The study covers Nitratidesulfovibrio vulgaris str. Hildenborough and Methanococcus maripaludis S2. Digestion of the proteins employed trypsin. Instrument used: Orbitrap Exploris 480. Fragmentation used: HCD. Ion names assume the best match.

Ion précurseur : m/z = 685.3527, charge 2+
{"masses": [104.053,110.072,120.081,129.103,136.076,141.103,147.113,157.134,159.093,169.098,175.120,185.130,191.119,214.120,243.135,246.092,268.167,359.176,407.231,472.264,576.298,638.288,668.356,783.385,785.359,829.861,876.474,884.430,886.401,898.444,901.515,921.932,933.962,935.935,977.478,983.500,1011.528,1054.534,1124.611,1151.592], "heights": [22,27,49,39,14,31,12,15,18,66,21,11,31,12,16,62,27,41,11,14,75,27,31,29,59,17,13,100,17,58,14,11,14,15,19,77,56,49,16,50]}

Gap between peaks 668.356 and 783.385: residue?
The gap amounts to 115.029; the matching residue is aspartate (D) at residue mass 115.027.

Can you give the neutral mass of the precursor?
1368.691 Da, which is the difference m/z − 1.00728 multiplied by 2.

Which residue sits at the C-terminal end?
R, that is, arginine.

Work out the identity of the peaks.
| m/z | ion |
|---|---|
| 175.120 | y1 |
| 668.356 | y5 |
| 783.385 | y6 |
| 884.430 | y7 |
| 983.500 | y8 |
| 1054.534 | y9 |
| 1151.592 | y10 |
| 576.298 | y10(2+) |
| 977.478 | b9 |
| 191.119 | a2 |
| 141.103 | PA-CO internal |
| 169.098 | PA internal |
| 268.167 | PAV internal |
| 120.081 | imm F |

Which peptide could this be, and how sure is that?
AFPAVTDQFAFR
Confidence in the match: near certain

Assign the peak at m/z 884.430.
m/z 884.430, ion y7, the last 7 residues (TDQFAFR), charge 1+.

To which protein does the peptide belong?
Probable butyrate kinase (buk, Q72EF0, Nitratidesulfovibrio vulgaris), residues 49 to 60.